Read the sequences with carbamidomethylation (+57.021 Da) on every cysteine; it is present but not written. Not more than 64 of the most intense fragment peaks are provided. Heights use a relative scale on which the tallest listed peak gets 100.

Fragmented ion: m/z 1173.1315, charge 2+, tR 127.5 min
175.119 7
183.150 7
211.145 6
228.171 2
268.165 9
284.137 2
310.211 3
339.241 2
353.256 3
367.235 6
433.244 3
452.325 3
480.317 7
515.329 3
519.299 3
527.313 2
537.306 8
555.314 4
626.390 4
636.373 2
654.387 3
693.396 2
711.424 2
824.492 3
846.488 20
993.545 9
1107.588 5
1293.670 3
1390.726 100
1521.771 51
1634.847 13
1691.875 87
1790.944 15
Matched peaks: 175.119 y(1) +R, 515.329 y(4) +QIV, 846.488 y(7) +PAY, 993.545 y(8) +F, 1107.588 y(9) +N, 1293.670 y(10) +W, 1390.726 y(11) +P, 1521.771 y(12) +M, 1634.847 y(13) +I, 1691.875 y(14) +G, 1790.944 y(15) +V, 555.314 b(6), 654.387 b(7) +V, 824.492 b(9) +GI, 537.306 b(6)-H2O, 636.373 b(7)-H2O, 693.396 b(8)-H2O, 626.390 a(7), 183.150 internal PL-CO, 211.145 internal PL, 268.165 internal LGP, 310.211 internal PLV, 367.235 internal GPLV, 480.317 internal PLVGI
ID: SSLGPLVGIMPWNFPAYQIVR
Estimated confidence: confident
Calculated mass: 2344.2402 Da
Precursor mass error: +3.5 ppm
Explained intensity: 94%
Backbone bonds with an ion: 11 of 20
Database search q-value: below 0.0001
Order not shown by the fragments: S1-L6, P15-Y17, Q18-V20

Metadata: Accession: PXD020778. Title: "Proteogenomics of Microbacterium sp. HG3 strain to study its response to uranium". The sample analysed here came from Microbacterium sp. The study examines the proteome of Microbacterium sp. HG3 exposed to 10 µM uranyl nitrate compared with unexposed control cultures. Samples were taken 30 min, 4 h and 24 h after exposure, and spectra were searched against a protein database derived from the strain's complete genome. Digested with trypsin. Instrument | Q Exactive HF.